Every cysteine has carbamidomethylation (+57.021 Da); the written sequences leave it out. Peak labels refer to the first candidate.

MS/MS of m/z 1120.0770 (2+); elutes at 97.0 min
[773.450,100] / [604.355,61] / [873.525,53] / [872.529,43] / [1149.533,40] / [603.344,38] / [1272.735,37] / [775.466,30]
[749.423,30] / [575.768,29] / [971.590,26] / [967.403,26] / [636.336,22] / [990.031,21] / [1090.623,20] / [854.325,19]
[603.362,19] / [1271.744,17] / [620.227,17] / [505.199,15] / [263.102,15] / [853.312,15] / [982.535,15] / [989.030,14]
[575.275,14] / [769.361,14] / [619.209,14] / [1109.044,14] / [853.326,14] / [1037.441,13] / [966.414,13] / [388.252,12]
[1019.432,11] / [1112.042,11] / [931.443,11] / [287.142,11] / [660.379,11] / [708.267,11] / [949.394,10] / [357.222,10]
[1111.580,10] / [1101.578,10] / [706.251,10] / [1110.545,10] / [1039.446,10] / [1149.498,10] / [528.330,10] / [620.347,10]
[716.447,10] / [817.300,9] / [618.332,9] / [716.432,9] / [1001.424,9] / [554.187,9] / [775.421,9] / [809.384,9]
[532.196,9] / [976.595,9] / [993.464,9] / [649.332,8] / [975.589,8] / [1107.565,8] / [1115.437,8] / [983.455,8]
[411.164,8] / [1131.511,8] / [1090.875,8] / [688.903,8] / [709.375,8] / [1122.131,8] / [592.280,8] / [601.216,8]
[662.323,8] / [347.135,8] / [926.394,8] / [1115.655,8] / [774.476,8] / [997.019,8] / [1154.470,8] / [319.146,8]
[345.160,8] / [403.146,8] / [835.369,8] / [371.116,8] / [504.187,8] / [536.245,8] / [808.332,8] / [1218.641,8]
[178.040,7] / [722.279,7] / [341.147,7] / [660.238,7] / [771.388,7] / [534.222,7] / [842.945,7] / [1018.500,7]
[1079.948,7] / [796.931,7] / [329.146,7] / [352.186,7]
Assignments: y6 at 809.384, y9 +PQD at 1149.533, y9^2+ at 575.275, y16^2+ at 989.030, b2 +FD at 263.102, b5 +LIF at 636.336, b6 +L at 749.423, b8 +LL at 975.589, b9 +D at 1090.623, y4-17 at 592.280, y9-18 at 1131.511, b5-18 at 618.332, parent-17^2+ at 1111.580, b8 iso1 at 976.595
Putative IDs: {"FDLIFLLLDPQDEAYDRR": "very likely"}
Modifications: none
Monoisotopic mass: 2238.1321 Da
Precursor mass error: +3.3 ppm
Bond coverage: 6 of 17
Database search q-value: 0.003
Neutral mass: 2238.139 Da
Another precursor seems to contribute: SGETEDSFIADLVVGLGTGQIK [z=2] - y3 at 388.252, y6 at 603.344, b7 at 706.251, y7 at 716.432, y8 at 773.450, b8 at 853.326, y10 at 971.590, b10 at 1037.441

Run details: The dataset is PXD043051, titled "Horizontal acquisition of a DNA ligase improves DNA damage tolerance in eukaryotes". The biological material was derived from Adineta vaga. Sample conditions: material: whole animal soluble protein extract. Digestion enzyme: trypsin. The mass spectrometer used for acquisition was timsTOF Pro.